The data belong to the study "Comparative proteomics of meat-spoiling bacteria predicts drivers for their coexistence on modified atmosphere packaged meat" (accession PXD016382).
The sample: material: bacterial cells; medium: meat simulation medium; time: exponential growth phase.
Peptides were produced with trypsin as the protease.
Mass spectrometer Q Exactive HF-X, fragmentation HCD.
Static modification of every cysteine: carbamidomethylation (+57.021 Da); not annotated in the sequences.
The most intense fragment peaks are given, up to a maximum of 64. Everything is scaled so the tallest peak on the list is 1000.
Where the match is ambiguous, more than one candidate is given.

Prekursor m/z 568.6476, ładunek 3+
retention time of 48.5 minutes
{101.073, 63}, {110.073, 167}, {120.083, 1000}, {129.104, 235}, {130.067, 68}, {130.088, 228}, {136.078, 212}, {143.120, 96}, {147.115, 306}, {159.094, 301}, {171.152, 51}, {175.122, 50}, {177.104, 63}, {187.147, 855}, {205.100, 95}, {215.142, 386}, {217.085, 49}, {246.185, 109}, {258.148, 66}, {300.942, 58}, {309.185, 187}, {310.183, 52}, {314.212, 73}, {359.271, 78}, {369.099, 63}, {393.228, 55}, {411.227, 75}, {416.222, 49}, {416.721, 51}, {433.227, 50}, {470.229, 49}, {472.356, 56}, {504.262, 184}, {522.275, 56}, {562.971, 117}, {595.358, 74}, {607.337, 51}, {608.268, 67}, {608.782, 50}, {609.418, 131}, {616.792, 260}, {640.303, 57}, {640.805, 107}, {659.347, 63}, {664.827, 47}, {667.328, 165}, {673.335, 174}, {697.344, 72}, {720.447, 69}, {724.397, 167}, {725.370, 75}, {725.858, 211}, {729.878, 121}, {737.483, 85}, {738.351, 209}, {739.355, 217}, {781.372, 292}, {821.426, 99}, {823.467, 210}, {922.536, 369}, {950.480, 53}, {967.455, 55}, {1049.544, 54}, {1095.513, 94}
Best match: RFEAYNWQHILVK - confident
Elemental formula: C81H118N22O19
Calculated mass: 1702.8944 Da
Precursor mass error: +15.6 ppm
Share of listed intensity explained: 49%
Bonds covered: 10 of 12
Residues the ladder does not order: R1-E3
Interpreted peaks:
imm. F 120.083
y1 147.115
imm. W 159.094
b6 781.372
b9++ 616.792
y1-H2O 129.104
y1-NH3 130.088
imm. Y 136.078
b4 504.262
b10++ 673.335
imm. H 110.073
b5 667.328
y5 609.418
b11++ 729.878
p-NH3+++ 562.971
y2 246.185
b8 1095.513
y6 737.483
y3 359.271
y6-NH3 720.447
imm. Q 101.073
y4 472.356
b7 967.455
b3 433.227
b10-NH3++ 664.827
Likely also present: TIVVEIATYK, 2+, precursor 568.84. Ions: b2 215.142, y2 310.183, b3 314.212, y3 411.227, y6 724.397, y7 823.467, y8 922.536